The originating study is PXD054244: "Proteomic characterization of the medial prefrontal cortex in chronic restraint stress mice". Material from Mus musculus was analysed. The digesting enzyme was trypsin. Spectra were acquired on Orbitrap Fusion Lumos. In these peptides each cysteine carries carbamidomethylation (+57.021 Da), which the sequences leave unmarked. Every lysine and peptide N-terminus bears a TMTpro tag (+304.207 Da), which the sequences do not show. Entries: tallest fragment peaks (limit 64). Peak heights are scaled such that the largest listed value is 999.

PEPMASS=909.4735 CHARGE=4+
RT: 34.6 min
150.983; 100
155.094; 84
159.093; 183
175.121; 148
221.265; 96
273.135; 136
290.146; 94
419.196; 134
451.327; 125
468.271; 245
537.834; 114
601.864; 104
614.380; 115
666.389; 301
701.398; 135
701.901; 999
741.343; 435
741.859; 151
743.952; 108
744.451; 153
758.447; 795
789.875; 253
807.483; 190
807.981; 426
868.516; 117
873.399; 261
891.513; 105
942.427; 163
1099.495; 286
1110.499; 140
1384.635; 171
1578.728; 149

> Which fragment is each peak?
y1 = 175.12, y2 = 290.15, y3 = 419.20, y7 = 873.40, y9 = 1099.50, y12 = 1384.64, y13²⁺ = 741.34, y14 = 1578.73, y14²⁺ = 789.88, b4²⁺ = 537.83, b5²⁺ = 601.86, b6²⁺ = 666.39, b7²⁺ = 701.90, b7³⁺ = 468.27, b8²⁺ = 758.45, b9²⁺ = 807.98, imm W = 159.09

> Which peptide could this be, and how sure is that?
  KEHAQEAIVWQQPPPTSPEPLEDEDR: 0.99

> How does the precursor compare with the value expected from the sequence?
Calculated m/z: 909.4713; error: +2.4 ppm.

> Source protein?
Protein phosphatase 1 regulatory subunit 16A (Ppp1r16a, Q923M0), residues 363 to 388 (shared; other genes: 1).

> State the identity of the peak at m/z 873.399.
The ion y7 accounts for m/z 873.399: the last 7 residues (PLEDEDR), charge 1+.

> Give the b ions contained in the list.
b4, b5, b6, b7, b8 and b9.